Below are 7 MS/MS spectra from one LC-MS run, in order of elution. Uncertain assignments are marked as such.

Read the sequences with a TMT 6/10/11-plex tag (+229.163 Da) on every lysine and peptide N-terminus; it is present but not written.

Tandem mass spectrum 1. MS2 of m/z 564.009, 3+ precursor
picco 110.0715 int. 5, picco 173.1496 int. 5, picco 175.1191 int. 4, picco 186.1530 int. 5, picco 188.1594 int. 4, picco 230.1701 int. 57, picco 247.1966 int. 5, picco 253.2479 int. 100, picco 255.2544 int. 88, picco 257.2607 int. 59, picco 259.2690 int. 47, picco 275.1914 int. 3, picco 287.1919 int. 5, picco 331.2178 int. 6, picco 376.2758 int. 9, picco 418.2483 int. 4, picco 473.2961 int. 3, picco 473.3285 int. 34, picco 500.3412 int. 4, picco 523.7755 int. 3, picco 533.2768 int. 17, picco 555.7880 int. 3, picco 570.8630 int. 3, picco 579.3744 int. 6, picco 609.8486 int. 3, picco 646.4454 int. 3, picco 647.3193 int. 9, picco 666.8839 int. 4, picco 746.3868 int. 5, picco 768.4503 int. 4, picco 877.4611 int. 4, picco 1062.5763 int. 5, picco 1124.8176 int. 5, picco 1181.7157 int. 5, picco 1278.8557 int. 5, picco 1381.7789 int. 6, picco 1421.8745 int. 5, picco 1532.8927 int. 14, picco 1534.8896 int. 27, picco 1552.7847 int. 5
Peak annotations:
- 376.2758: y(1)
- 473.3285: y(2)
- 579.3744: y(6) 2+
- 331.2178: b(1)
- 418.2483: b(2)
- 533.2768: b(3)
- 647.3193: b(4)
- 746.3868: b(5)
- 570.8630: y(6)-NH3 2+
- 230.1701: tag ion
Putative peptide: TSDNVNKPK (confidence 98%)

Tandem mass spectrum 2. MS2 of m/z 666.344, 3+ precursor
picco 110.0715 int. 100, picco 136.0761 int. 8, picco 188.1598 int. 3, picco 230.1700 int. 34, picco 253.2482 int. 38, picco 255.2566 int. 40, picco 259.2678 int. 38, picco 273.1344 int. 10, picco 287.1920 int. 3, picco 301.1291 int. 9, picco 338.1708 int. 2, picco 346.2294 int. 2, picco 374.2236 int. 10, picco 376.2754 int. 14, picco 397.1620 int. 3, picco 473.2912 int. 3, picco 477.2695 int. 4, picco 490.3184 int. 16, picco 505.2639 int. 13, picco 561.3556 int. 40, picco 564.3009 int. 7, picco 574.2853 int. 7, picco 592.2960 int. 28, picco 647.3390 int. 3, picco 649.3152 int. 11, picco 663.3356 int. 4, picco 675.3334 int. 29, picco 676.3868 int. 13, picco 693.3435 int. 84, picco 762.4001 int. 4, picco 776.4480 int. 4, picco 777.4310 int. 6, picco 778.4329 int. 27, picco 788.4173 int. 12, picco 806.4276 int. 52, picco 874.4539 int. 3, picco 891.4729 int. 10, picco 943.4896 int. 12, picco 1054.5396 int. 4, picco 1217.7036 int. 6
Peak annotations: none made
Putative peptide: no peptide assigned

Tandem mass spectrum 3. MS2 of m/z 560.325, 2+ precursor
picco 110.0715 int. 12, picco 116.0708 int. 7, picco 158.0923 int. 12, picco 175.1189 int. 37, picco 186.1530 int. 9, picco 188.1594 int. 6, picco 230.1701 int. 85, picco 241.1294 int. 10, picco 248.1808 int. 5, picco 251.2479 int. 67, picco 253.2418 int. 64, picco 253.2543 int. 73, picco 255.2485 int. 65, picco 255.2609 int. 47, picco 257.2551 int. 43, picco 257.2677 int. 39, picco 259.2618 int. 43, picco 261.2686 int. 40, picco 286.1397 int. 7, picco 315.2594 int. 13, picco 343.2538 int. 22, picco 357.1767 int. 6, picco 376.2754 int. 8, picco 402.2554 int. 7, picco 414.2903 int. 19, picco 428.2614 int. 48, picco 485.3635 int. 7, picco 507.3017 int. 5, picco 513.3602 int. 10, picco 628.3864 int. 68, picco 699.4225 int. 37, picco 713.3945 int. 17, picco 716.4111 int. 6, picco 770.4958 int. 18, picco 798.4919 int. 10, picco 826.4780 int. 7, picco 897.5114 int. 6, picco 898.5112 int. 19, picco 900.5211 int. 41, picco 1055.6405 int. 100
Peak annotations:
- 175.1189: y(1)
- 343.2538: b(1)
- 414.2903: b(2)
- 513.3602: b(3)
- 628.3864: b(4)
- 699.4225: b(5)
- 798.4919: b(6)
- 158.0923: y(1)-NH3
- 428.2614: y(4)-CH4SO
- 713.3945: y(7)-CH4SO
- 315.2594: a(1)
- 485.3635: a(3)
- 770.4958: a(6)
- 286.1397: internal AVD
- 357.1767: internal AVDA
- 230.1701: tag ion
Putative peptide: LAVDAVM[Oxidation]R (confidence 95%)

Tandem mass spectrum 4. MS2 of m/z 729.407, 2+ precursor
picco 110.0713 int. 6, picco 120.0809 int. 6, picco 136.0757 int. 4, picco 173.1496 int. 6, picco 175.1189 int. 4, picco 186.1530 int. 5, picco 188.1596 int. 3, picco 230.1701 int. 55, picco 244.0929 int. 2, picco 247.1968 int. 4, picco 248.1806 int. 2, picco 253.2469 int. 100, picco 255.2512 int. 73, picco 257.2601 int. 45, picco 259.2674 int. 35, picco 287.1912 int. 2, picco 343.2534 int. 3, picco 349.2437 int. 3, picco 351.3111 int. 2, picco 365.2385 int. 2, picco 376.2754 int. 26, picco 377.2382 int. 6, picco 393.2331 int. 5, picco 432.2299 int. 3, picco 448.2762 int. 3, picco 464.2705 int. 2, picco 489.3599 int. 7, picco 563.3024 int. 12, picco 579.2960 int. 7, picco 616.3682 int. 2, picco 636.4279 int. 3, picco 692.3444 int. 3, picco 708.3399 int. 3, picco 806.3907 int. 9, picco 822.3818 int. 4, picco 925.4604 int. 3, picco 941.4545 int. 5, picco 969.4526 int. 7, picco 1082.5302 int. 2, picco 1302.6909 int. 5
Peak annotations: none made
Putative peptide: no confident match

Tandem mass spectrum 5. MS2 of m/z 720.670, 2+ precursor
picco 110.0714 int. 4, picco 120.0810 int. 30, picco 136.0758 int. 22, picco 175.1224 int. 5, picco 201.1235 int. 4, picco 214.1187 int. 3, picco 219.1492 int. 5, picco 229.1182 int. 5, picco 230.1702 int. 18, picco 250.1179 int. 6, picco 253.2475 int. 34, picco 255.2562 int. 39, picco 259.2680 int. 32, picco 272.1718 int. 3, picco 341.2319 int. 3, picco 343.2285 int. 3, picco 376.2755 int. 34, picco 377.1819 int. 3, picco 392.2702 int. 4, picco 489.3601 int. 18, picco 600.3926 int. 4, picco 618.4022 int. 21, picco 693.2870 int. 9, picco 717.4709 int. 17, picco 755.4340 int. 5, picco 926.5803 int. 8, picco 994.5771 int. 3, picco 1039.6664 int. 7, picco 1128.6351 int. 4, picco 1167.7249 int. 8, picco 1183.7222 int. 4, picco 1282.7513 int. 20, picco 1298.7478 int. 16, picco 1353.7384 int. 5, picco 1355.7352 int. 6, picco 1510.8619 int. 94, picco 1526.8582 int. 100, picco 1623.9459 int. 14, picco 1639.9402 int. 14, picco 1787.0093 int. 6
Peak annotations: none made
Putative peptide: unknown

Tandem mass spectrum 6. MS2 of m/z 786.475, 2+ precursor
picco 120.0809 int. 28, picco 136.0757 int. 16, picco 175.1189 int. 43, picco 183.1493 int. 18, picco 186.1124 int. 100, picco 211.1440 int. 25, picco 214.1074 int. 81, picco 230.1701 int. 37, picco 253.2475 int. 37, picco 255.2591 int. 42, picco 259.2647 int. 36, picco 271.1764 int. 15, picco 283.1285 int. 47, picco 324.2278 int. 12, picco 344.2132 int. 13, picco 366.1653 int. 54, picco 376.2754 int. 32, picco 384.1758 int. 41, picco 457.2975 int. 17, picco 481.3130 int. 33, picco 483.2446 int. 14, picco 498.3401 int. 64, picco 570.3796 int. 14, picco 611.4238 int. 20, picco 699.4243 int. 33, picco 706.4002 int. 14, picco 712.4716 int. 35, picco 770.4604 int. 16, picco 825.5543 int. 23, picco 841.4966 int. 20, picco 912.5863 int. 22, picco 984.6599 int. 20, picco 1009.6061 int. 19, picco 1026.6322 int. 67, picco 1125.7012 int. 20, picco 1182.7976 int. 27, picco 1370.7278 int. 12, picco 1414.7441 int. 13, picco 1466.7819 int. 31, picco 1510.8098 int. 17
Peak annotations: none made
Putative peptide: no confident match

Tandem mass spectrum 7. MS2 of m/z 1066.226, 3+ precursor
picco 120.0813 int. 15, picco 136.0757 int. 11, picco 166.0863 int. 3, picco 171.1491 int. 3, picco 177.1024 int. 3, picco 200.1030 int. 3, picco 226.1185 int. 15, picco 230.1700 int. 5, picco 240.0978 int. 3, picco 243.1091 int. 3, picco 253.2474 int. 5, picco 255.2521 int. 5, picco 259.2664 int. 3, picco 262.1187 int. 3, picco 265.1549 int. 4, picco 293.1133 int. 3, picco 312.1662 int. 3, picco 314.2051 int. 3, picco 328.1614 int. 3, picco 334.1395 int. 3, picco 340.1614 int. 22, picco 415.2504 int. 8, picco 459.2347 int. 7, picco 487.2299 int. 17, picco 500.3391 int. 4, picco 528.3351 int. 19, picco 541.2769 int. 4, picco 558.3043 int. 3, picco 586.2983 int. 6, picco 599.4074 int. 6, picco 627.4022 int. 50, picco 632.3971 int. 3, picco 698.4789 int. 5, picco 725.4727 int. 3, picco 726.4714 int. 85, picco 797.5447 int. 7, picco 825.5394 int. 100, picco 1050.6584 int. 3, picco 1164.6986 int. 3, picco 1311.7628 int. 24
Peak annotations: none made
Putative peptide: unassigned

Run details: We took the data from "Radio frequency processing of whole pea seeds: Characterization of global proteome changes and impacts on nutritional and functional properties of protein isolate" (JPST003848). Species sampled: Lathyrus oleraceus subsp. oleraceus. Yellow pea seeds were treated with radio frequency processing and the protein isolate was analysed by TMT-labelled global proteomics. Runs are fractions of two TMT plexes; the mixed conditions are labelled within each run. Proteins were subjected to digestion with trypsin. The mass spectrometer was Q Exactive.